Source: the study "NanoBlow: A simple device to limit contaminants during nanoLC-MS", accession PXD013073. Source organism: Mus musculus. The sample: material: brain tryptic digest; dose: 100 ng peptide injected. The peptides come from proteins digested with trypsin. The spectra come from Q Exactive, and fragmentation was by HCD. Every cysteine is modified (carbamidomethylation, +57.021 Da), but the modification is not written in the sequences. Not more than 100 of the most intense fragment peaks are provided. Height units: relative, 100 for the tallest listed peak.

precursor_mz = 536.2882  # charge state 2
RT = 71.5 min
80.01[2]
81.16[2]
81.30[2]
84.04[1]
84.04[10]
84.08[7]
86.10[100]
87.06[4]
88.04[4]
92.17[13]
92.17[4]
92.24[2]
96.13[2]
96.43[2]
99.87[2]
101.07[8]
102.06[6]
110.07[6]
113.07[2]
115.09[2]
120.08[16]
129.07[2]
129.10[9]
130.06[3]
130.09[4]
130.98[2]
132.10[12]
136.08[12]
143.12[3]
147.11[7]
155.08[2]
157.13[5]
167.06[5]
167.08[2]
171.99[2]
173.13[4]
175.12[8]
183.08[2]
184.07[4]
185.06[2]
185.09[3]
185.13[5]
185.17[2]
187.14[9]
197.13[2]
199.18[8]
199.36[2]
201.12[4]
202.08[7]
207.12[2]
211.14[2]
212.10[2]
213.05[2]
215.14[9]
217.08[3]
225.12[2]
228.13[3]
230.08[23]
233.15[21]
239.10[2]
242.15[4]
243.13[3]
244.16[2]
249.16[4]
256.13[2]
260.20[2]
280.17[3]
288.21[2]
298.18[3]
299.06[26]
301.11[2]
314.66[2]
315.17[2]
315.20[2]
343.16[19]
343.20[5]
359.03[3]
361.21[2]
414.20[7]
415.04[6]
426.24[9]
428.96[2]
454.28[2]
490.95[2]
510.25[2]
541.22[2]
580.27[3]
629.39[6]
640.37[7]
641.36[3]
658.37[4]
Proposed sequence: NDLAPSLQTL
Conf.: 99%
Molecular formula: C46H78N12O17
Calculated monoisotopic mass: 1070.5608 Da
Mass error: +1.0 ppm
Backbone bonds with an ion: 6 of 9
Source protein: Acyl-coenzyme A thioesterase 11 (Acot11, Q8VHQ9)
Fragment matches: 84.04 is imm Q-NH3; 86.10 is imm L/I; 87.06 is a1; 88.04 is imm D; 101.07 is imm Q; 132.10 is y1; 157.13 is int(LA-CO); 167.08 is int(PS-H2O); 173.13 is int(SL-CO); 185.09 is int(PS); 185.13 is int(LA); 201.12 is int(SL); 202.08 is a2; 213.05 is b2-NH3; 215.14 is y2-H2O; 230.08 is b2; 233.15 is y2; 242.15 is int(LQ); 256.13 is int(APS); 280.17 is int(PSL-H2O); 298.18 is int(PSL); 315.17 is a3; 343.16 is b3; 343.20 is y3-H2O; 361.21 is y3; 414.20 is b4; 426.24 is int(PSLQ); 580.27 is b6-H2O; 640.37 is y6-H2O; 641.36 is y6-NH3; 658.37 is y6